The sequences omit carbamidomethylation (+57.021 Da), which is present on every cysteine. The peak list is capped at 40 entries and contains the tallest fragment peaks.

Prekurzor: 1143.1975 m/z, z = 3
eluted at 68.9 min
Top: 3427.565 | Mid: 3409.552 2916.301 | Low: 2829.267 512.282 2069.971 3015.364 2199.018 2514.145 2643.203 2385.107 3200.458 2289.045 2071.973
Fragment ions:
512.282: b5
2069.971: y20
2199.018: y21
2385.107: y23
2514.145: y24
2643.203: y25
2829.267: y27
2916.301: y28
3015.364: y29
3200.458: y31
3427.565: parent
Possible sequences:
1. LNNAVSGEEEVSEPVGEVFGSEGNHEEELGVGK, probability 0.90
Mass error: +0.2 ppm
Matched intensity: 93%
Stretches of unproven order: L1-N2, N3-A4, G7-E8, V11-S12, P14-K33

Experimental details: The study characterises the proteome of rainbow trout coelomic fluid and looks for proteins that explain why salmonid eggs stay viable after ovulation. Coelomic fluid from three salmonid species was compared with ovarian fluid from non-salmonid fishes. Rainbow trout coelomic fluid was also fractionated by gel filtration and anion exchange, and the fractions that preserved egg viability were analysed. Digestion enzyme: trypsin. The mass spectrometer was timsTOF Pro.